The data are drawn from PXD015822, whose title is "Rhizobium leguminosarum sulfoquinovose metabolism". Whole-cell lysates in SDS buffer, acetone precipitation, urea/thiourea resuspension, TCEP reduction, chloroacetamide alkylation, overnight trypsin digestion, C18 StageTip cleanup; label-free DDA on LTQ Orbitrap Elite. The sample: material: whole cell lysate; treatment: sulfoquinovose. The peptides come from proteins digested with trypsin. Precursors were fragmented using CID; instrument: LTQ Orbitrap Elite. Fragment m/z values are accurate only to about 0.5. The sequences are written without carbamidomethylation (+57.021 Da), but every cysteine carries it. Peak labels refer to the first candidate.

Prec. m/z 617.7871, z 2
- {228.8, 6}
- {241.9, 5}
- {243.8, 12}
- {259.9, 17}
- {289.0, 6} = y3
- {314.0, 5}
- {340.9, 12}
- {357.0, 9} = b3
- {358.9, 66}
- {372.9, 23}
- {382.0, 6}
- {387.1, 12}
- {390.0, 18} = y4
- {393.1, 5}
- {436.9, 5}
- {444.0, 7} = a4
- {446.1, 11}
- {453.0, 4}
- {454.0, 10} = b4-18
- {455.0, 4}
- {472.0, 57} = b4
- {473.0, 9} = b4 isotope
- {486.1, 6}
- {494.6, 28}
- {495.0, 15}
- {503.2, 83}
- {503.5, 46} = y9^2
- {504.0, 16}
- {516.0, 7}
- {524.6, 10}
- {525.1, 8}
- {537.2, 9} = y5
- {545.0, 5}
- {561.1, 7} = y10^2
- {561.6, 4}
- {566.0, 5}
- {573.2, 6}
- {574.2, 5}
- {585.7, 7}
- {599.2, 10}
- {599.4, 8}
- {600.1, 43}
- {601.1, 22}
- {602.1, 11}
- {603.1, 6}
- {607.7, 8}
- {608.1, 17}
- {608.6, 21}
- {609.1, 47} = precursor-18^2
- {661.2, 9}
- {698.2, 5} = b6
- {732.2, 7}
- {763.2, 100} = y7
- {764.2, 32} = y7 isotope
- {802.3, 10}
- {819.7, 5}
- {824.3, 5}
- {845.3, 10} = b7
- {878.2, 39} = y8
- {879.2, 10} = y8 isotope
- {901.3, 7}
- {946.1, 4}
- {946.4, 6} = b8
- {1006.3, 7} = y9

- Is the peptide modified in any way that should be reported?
  Modifications to report: none.

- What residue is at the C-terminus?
  Arginine, R.

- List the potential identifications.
  LDQDPEFTGGR (0.99)

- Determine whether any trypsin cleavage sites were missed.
  Missed sites: 0.

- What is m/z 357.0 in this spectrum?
  For m/z 357.0, the assignment is b3: the first 3 residues (LDQ), charge 1+.